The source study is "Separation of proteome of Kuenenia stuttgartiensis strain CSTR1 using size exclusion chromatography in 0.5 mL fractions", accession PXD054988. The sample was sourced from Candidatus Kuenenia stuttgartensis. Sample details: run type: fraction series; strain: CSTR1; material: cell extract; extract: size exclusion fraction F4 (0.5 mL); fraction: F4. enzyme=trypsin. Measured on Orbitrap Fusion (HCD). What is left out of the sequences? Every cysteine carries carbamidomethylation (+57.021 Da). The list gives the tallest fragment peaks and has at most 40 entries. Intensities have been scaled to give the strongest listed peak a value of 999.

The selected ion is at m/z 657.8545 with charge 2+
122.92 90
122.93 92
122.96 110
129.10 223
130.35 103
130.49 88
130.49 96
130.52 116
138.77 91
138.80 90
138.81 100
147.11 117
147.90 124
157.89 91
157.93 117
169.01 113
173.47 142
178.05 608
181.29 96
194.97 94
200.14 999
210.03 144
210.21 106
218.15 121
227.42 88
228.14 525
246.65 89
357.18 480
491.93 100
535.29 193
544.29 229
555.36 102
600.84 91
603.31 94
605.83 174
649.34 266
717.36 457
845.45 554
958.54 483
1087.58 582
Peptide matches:
  NIEIKNEQQAK	secure
Modifications: none | Chemical formula: C55H95N17O20 | Backbone bonds with an ion: 8 of 10 | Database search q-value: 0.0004 | Protein: DNA topoisomerase 1 (topA, Q1PYZ6) | Position in protein: 226-236 | Observed mass: 1313.694 Da | Stretches of unproven order: E7-Q9
Explained peaks:
122.92 90 ?
122.93 92 ?
122.96 110 ?
129.10 223 y1-H2O
130.35 103 ?
130.49 88 ?
130.49 96 ?
130.52 116 ?
138.77 91 ?
138.80 90 ?
138.81 100 ?
147.11 117 y1
147.90 124 ?
157.89 91 ?
157.93 117 ?
169.01 113 ?
173.47 142 ?
178.05 608 ?
181.29 96 ?
194.97 94 ?
200.14 999 a2
210.03 144 ?
210.21 106 ?
218.15 121 y2
227.42 88 ?
228.14 525 b2
246.65 89 ?
357.18 480 b3
491.93 100 ?
535.29 193 y9-H2O²⁺
544.29 229 y9²⁺
555.36 102 ?
600.84 91 y10²⁺
603.31 94 y5
605.83 174 ?
649.34 266 precursor-NH3²⁺
717.36 457 y6
845.45 554 y7
958.54 483 y8
1087.58 582 y9